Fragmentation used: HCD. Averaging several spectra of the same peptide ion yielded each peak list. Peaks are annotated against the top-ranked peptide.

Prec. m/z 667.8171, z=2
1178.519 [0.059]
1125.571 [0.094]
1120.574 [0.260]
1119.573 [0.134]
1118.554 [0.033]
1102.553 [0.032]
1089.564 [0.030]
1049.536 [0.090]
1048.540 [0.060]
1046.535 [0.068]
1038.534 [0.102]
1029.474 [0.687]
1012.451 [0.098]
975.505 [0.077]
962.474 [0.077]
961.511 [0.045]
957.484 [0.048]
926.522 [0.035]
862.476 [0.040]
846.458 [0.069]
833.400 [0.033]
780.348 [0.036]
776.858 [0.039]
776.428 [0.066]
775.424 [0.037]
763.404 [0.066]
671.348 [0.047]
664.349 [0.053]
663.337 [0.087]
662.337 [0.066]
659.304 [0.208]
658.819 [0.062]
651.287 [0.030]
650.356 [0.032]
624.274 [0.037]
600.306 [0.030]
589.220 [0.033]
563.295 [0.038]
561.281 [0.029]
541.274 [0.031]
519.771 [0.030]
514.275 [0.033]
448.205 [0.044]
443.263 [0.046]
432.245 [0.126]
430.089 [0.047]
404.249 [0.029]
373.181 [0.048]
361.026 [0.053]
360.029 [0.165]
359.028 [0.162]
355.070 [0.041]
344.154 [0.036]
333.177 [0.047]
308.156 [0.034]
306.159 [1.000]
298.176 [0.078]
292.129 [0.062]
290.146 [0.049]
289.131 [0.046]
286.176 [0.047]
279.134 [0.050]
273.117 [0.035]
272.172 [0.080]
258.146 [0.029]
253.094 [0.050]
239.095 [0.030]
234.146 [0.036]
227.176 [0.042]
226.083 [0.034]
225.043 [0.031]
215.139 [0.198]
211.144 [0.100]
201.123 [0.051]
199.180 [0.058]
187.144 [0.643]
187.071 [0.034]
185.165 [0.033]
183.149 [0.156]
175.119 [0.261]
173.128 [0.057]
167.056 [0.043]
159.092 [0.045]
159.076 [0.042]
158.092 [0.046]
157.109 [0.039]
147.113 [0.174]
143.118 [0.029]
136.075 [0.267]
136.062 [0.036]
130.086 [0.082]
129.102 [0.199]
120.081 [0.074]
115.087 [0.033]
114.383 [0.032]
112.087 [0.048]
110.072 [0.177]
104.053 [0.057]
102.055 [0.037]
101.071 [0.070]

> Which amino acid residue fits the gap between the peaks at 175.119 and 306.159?
The match is methionine (M): gap 131.040, residue mass 131.040.

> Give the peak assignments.
306.16 y2, 1029.47 b10, 175.12 y1, 659.30 parent-NH3++, 1012.45 b10-NH3, 658.82 parent-H2O++, 1178.52 y11, 104.05 imm. M, 373.18 b3, 112.09 imm. R-NH3, 671.35 b7, 289.13 y2-NH3, 158.09 y1-NH3, 159.09 imm. W, 157.11 y1-H2O, 102.06 imm. E, 600.31 b6

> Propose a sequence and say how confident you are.
RSEGGIAWGDMR
Confidence: firm, 99%

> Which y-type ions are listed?
y1, y2 and y11.

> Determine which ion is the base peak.
That's y2 at m/z 306.159, in other words the last 2 residues (MR), charge 1+.

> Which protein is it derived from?
Putative gluconeogenesis factor (ybhK, P75767), residues 53 to 64.

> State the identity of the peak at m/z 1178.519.
That peak, m/z 1178.519, is y11: the last 11 residues (SEGGIAWGDMR), charge 1+.